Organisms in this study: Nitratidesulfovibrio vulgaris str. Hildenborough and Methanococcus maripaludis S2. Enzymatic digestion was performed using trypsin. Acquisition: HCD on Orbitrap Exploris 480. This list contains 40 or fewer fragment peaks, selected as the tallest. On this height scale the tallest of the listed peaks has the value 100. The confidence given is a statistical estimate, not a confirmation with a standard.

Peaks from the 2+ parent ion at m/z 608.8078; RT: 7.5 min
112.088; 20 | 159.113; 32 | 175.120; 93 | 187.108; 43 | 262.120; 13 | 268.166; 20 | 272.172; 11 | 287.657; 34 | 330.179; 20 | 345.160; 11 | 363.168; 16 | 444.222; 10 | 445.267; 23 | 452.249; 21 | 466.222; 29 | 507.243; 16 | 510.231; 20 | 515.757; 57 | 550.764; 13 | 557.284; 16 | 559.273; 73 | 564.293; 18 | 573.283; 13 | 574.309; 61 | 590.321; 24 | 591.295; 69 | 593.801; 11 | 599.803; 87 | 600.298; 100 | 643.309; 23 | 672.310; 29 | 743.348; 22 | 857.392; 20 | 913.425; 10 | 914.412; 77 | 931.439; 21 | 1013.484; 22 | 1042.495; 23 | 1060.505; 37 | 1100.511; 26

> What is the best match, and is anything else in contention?
VSVGNADENRR (firm)

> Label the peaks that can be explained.
600.298 is prec-NH3++, 175.120 is y1+, 599.803 is prec-H2O++, 914.412 is y8-NH3+, 559.273 is y10++, 574.309 is y4+, 515.757 is y9++, 187.108 is b2+, 159.113 is a2+, 672.310 is y5-NH3+, 466.222 is y8++, 1100.511 is y10-NH3+, 445.267 is y3+, 643.309 is b7+, 1042.495 is b10+, 743.348 is y6-NH3+, 1013.484 is y9-NH3+, 931.439 is y8+, 857.392 is y7-NH3+, 268.166 is b3-H2O+, 112.088 is imm(R-NH3), 507.243 is y9-NH3++, 557.284 is y4-NH3+, 550.764 is y10-NH3++, 913.425 is y8-H2O+

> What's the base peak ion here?
The identity of the m/z 600.298 peak is prec-NH3++: the whole peptide after loss of ammonia.

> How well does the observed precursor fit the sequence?
The calculated m/z is 608.8051, so the error is +4.5 ppm.

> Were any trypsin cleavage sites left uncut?
After R10; 1 in total.

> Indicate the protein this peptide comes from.
Histidinol-phosphate aminotransferase (hisC, Q72DA0, Nitratidesulfovibrio vulgaris), residues 351 to 361.